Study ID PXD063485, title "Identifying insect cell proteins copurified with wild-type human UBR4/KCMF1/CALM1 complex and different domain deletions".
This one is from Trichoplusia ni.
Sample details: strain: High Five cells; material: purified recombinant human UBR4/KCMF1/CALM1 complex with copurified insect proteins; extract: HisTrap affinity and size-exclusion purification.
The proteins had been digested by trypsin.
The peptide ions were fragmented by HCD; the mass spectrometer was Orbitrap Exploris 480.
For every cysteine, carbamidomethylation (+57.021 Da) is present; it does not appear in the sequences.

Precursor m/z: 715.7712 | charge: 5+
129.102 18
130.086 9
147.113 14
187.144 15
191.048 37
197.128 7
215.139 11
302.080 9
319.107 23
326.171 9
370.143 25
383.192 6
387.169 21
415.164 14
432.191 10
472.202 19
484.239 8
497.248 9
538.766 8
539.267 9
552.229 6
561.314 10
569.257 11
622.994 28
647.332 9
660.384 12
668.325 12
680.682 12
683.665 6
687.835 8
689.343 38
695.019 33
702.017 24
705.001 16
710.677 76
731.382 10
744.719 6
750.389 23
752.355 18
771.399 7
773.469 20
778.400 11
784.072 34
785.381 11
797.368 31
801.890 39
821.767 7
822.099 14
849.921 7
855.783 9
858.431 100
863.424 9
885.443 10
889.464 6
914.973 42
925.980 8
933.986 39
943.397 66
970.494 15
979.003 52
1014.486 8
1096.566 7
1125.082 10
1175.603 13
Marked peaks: 129.102 -> y1-H2O, 130.086 -> y1-NH3, 147.113 -> y1, 326.171 -> internal-PID, 383.192 -> internal-GPID, 552.229 -> b5-NH3, 569.257 -> b5, 622.994 -> y17+++, 668.325 -> b6, 731.382 -> y20+++, 750.389 -> y21+++, 771.399 -> y7, 784.072 -> y22+++, 797.368 -> b7, 821.767 -> y23+++, 822.099 -> y23+++ isotope, 885.443 -> y8, 933.986 -> y17++, 1014.486 -> y9, 1096.566 -> y20++, 1125.082 -> y21++, 1175.603 -> y22++
Rank 1: QEDPVVEITTITGPIDPRTGKVDVENGTVEHTK (0.90)
Modified residues: none
Chemical formula: C153H252N42O56
Theoretical neutral mass: 3573.8162 Da
Share of listed intensity explained: 27%
Cleavages seen: 12 of 32
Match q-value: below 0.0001
Protein's organism: Trichoplusia ni
Observed mass: 3573.820 Da